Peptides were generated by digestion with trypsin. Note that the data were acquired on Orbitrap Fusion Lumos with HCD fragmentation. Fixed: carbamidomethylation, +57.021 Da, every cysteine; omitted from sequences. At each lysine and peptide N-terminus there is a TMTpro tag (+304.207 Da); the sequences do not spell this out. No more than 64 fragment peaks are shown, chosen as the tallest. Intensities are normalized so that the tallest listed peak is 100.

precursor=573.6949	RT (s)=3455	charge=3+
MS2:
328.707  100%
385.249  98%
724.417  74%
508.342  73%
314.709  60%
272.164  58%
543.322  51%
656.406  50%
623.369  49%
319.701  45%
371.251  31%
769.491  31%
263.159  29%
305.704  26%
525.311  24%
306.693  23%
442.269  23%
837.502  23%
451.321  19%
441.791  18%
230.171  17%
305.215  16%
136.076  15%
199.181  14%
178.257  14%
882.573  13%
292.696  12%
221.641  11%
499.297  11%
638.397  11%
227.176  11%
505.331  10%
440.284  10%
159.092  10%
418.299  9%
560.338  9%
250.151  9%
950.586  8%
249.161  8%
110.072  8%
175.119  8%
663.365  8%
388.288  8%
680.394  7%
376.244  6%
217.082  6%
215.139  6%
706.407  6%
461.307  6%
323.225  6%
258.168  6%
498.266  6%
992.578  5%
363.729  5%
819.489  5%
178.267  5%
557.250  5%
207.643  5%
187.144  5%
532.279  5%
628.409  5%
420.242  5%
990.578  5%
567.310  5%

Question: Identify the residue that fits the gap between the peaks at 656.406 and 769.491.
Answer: A gap of 113.085 fits leucine or isoleucine (L/I), residue mass 113.084.

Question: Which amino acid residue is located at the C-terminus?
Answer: K, lysine.

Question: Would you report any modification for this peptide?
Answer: No, none to report.

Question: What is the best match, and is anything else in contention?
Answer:
* HTIILLTDGK | 0.99

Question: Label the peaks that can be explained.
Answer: 328.707 (b3^2), 385.249 (b4^2), 724.417 (y4), 508.342 (y2), 272.164 (b2^2), 543.322 (b2), 656.406 (b3), 623.369 (y3), 319.701 (b3-H2O^2), 769.491 (b4), 263.159 (b2-H2O^2), 525.311 (b2-H2O), 837.502 (y5), 451.321 (y1), 441.791 (b5^2), 305.215 (tag ion), 199.181 (int(II-CO)), 882.573 (b5), 221.641 (b1^2), 638.397 (b3-H2O), 227.176 (int(II)), 950.586 (y6), 110.072 (immonium H), 376.244 (b4-H2O^2), 217.082 (int(TD)), 215.139 (int(TI)), 706.407 (y4-H2O), 819.489 (y5-H2O), 187.144 (int(TI-CO)), 628.409 (a3)

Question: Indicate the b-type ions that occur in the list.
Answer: b1, b2, b3, b4 and b5.

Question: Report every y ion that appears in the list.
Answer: y1, y2, y3, y4, y5 and y6.

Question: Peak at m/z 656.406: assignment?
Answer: The peak at m/z 656.406 comes from b3, that is, the first 3 residues (HTI), charge 1+.

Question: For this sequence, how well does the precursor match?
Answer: By calculation the m/z is 573.6935, which means an error of +2.4 ppm.